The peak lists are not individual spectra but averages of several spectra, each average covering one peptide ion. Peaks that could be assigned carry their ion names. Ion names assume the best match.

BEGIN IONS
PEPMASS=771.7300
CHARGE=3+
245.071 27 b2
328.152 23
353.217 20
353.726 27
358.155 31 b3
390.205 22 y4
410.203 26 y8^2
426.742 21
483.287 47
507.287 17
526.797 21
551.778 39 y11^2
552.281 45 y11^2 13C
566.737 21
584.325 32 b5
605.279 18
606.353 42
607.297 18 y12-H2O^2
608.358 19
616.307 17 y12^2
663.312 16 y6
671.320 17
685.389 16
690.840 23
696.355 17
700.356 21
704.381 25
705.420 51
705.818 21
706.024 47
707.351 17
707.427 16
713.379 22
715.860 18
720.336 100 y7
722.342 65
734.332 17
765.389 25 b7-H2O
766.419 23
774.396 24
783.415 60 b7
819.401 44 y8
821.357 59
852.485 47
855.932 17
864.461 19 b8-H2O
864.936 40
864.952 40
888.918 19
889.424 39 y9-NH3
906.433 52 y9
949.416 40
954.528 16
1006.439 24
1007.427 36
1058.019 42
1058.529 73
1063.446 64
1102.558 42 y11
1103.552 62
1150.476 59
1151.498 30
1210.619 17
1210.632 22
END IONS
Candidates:
#1 EDLLLQAVAQ[+0.9840]Q[+0.9840]PVSVGIC[+57.0215]GSAR (95%)
Monoisotopic mass: 2312.1682 Da; Matched intensity: 31%; Bond coverage: 11 of 21; Residues the ladder does not order: E1-D2, Q6-A7, V8-Q10, P12-V13, I17-C18, G19-R22

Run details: Source organism: Zea mays. Fragmentation mode: CID.